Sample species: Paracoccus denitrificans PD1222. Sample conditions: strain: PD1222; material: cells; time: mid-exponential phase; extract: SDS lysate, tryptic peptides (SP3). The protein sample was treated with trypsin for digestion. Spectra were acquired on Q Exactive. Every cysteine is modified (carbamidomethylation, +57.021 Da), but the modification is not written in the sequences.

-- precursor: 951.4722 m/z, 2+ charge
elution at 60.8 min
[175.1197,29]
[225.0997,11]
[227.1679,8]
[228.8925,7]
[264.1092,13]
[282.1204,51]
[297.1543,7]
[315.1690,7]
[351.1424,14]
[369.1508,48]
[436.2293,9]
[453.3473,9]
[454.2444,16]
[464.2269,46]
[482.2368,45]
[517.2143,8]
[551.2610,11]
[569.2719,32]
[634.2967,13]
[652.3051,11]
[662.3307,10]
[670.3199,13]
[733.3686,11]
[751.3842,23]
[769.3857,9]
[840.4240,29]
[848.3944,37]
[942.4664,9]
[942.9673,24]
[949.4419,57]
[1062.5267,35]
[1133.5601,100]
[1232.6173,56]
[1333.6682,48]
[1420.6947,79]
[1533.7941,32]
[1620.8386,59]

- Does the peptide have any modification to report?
  Modifications to report: none.

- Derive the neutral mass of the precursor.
  The neutral mass is 1900.930 Da, from (m/z − 1.00728) × 2.

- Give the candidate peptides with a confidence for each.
  SGHSLSTVAITGEGLGMER, probability 99%

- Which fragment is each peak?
  1133.5601 y11; 1420.6947 y14; 1620.8386 y16; 949.4419 y9; 1232.6173 y12; 282.1204 b3; 369.1508 b4; 1333.6682 y13; 464.2269 b5-H2O; 482.2368 b5; 848.3944 y8; 1062.5267 y10; 1533.7941 y15; 569.2719 b6; 840.4240 b9; 175.1197 y1; 942.9673 precursor-NH3^2+; 751.3842 b8-H2O; 454.2444 a5; 351.1424 b4-H2O; 264.1092 b3-H2O; 670.3199 b7; 225.0997 internal HS; 652.3051 b7-H2O; 551.2610 b6-H2O; 662.3307 y6; 942.4664 precursor-H2O^2+; 769.3857 b8

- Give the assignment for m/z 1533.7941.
  For m/z 1533.7941, the assignment is y15: the last 15 residues (LSTVAITGEGLGMER), charge 1+.

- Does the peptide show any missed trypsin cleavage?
  No.

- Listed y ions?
  y1, y6, y8, y9, y10, y11, y12, y13, y14, y15 and y16.